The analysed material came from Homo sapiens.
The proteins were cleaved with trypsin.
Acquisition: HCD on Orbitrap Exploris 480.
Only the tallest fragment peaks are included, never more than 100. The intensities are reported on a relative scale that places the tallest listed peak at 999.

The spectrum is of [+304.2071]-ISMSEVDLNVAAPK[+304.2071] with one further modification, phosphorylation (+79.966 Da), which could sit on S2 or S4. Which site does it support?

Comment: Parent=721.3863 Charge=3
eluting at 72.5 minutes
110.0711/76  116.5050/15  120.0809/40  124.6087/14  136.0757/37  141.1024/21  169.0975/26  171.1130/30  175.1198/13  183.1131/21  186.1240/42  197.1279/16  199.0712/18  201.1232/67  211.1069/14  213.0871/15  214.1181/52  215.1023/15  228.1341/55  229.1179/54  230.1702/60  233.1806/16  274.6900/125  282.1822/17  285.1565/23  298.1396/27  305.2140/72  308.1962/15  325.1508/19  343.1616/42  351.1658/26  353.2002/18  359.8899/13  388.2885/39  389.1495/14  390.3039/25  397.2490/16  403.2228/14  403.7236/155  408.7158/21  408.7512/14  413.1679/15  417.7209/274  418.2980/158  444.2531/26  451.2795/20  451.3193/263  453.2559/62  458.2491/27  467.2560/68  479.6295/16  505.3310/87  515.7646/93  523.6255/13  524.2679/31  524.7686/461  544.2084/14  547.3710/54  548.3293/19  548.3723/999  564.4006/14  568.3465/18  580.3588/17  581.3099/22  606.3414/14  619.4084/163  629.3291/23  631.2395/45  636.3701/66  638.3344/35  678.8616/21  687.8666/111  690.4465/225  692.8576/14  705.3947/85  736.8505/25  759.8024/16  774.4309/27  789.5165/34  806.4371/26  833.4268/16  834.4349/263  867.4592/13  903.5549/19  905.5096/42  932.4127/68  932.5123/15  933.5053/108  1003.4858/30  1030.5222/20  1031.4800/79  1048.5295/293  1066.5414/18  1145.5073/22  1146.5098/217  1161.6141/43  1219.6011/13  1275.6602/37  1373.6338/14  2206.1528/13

Compatible with b2 at 505.3310 and b3 at 636.3701: S4. Not compatible: S2. The modified site is S4, giving [+304.2071]-ISMS[+79.9663]EVDLNVAAPK[+304.2071].

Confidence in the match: 0.99
Annotated peaks: y1 451.32, y2 548.37, y2 2+ 274.69, y3 619.41, y4 690.45, y5 789.52, y6 903.55, b1 418.30, b2 505.33, b3 636.37, b5 932.41, b6 1031.48, b7 1146.51, b9 1373.63, b4-H3PO4 705.39, b5-H3PO4 834.43, b6-H3PO4 933.51, b7-H3PO4 1048.53, b8-H3PO4 1161.61, b9-H3PO4 1275.66, a1 390.30, a6 1003.49, internal AP-CO 141.10, internal AP 169.10, internal VA 171.11, internal NV-CO 186.12, internal EV-CO 201.12, internal EV-H2O 211.11, internal NV 214.12, internal VD 215.10, internal LN 228.13, internal EV 229.12, internal NVA 285.16, internal DLN 343.16, intact tag 305.21